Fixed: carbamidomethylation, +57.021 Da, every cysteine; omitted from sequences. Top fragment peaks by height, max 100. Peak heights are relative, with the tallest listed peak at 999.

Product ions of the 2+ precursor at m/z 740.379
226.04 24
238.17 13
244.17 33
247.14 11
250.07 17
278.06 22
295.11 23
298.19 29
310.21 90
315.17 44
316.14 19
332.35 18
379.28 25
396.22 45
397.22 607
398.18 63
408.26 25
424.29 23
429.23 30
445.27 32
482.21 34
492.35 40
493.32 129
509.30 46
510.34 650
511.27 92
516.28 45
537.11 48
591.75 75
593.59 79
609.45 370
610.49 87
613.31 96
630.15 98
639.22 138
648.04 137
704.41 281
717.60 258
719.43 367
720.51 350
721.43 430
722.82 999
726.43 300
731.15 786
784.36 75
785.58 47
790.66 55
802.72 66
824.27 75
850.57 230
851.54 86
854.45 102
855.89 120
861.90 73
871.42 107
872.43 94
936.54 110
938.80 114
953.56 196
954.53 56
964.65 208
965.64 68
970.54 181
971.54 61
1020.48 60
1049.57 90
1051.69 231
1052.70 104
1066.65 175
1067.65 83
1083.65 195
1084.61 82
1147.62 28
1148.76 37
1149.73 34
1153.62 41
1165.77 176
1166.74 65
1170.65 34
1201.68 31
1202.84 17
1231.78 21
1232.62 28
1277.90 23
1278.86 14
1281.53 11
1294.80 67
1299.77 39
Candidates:
#1 ANENSNIQVLSER(+6), probability 99%
PTMs: a heavy SILAC label on R13 | Monoisotopic mass: 1478.7421 Da | Explained intensity: 58% | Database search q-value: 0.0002 | Protein's organism: Homo sapiens | Order not shown by the fragments: A1-N2, I7-Q8
Ions assigned:
ion	m/z
parent-18^2	731.15
y4	510.34
y3	397.22
y5	609.45
b7-17	726.43
y9	1051.69
y7	850.57
y8	964.65
b9-17	953.56
b10	1083.65
b9	970.54
y10	1165.77
b10-17	1066.65
y11^2	648.04
y4-17	493.32
b8	871.42
y9 M+1	1052.70
b8-17	854.45
b6-17	613.31
y4 M+1	511.27
y2	310.21
y5 M+1	610.49
y7 M+1	851.54
b10-17 M+1	1067.65
b10 M+1	1084.61
y8 M+1	965.64
y11	1294.80
y10 M+1	1166.74
y3 M+1	398.18
b9 M+1	971.54
b9-17 M+1	954.53
b5	516.28
b3	315.17
b11-17	1153.62
y4-18	492.35
b12	1299.77
y10-17	1148.76
b11	1170.65
y10-17 M+1	1149.73
b4	429.23
b3-17	298.19
y10-18	1147.62
y3-18	379.28

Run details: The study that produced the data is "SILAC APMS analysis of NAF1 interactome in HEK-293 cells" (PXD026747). Organism: Homo sapiens. Conditions of this sample: strain: Flp-In T-REx 293; material: cells; time: 3 h induction. Digestion was done with trypsin. Which instrument? LTQ Orbitrap Elite. Low-resolution MS/MS; allow 0.5 m/z on fragment masses.